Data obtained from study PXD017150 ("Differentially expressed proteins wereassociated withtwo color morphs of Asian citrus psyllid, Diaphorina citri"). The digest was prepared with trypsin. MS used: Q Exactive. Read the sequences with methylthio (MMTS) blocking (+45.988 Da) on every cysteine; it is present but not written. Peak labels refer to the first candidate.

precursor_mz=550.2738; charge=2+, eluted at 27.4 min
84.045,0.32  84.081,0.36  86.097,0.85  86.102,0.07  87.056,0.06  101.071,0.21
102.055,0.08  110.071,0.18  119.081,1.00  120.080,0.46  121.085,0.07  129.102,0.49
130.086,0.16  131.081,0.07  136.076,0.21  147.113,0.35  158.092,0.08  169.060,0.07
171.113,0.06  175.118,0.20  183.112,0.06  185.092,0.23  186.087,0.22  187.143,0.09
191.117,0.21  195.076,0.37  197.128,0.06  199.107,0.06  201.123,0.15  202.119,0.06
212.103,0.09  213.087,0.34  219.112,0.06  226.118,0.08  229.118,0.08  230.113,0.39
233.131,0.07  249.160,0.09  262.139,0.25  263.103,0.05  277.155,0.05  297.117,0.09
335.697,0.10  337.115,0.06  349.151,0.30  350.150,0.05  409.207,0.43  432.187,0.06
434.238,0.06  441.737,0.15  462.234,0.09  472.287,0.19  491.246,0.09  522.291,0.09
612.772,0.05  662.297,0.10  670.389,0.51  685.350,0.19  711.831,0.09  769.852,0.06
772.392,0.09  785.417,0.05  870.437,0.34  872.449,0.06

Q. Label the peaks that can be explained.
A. y1 +K = 147.11, y2 +D = 262.14, y3 +F = 409.21, y4 +I = 522.29, y5 +Y = 685.35, y7 +GQ = 870.44, b2 +TQ = 230.11, y1-H2O = 129.10, y1-NH3 = 130.09, b2-H2O = 212.10, b2-NH3 = 213.09, a2 = 202.12, int(GQY) = 349.15, int(GQYI) = 462.23, imm. Q-NH3 = 84.05, imm. K-NH3 = 84.08, imm. L/I = 86.10, imm. Q = 101.07, imm. F = 120.08, imm. Y = 136.08, imm. F 13C = 121.09

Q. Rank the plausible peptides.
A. TQGQYIFDK [high]

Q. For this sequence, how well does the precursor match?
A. Compared with the calculated m/z (550.2746), the error amounts to -1.4 ppm.